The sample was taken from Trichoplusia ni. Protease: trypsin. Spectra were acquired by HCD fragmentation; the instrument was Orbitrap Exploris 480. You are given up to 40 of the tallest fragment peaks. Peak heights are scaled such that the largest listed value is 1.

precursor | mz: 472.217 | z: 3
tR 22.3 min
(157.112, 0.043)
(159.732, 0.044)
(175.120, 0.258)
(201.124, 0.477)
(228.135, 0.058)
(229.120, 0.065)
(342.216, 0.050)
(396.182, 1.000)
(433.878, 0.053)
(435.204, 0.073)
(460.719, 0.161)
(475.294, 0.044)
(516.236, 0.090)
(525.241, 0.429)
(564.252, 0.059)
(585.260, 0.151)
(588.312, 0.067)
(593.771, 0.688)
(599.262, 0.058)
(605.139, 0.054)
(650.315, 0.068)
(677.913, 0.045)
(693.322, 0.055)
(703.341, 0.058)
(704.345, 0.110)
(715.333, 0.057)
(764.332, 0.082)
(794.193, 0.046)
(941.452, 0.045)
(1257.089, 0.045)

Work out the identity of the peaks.
y1 = 175.12, a2 = 201.12, b2 = 229.12, y9+++ = 396.18, y10+++ = 433.88, y3 = 435.20, y7++ = 460.72, y8-H2O++ = 516.24, y8++ = 525.24, y4 = 564.25, y9-NH3++ = 585.26, y9++ = 593.77, y10++ = 650.32, y6 = 764.33

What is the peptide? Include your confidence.
DLHERAEEMER (prob. 0.99)